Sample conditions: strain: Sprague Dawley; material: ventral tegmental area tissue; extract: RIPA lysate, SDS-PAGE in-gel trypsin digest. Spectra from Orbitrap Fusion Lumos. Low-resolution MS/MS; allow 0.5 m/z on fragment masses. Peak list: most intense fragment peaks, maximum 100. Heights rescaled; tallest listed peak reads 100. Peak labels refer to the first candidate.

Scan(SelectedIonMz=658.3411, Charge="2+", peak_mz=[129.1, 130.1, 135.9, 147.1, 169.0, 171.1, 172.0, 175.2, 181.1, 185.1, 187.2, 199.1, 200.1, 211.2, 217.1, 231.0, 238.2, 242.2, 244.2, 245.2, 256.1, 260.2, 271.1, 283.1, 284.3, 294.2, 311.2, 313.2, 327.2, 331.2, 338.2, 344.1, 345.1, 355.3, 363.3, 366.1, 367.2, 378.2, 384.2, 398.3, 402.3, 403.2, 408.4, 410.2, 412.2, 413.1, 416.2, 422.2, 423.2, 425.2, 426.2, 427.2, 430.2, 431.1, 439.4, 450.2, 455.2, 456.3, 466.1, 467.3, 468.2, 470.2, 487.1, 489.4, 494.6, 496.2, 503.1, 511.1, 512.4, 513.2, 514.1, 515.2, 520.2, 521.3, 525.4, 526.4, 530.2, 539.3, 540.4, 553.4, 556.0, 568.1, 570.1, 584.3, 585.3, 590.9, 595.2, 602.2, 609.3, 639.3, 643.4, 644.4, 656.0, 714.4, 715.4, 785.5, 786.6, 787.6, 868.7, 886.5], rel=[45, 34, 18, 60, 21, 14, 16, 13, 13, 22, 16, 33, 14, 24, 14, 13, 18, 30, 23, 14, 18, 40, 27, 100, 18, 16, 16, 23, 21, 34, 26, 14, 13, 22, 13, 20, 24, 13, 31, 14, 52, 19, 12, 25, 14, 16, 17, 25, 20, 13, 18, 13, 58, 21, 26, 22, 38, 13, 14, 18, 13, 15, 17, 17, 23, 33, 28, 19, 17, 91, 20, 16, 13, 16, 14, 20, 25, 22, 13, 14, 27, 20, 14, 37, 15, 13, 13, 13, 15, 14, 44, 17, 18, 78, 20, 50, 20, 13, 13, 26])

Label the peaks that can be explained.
[(129.1, "y1-H2O"), (147.1, "y1"), (169.0, "b2"), (242.2, "y2-H2O"), (260.2, "y2"), (283.1, "b3"), (313.2, "y3-H2O"), (331.2, "y3"), (384.2, "y4-H2O"), (402.3, "y4"), (403.2, "y4 13C"), (412.2, "b4-H2O"), (413.1, "b4-NH3"), (430.2, "b4"), (431.1, "b4 13C"), (512.4, "y5-H2O"), (602.2, "b6"), (643.4, "y6"), (644.4, "y6 13C"), (714.4, "y7"), (715.4, "y7 13C"), (785.5, "y8"), (786.6, "y8 13C"), (886.5, "y9")]

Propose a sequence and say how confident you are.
{"(-17.03)-QGNM(+15.99)TAALQAALK": "secure"}

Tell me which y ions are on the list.
y1, y2, y3, y4, y6, y7, y8 and y9.

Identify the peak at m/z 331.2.
The identity of the m/z 331.2 peak is y3: the last 3 residues (ALK), charge 1+.

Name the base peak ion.
m/z 283.1, ion b3, the first 3 residues (QGN), charge 1+.

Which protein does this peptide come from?
Actin-related protein 2/3 complex subunit 5 (Arpc5, Q4KLF8), residues 48 to 60.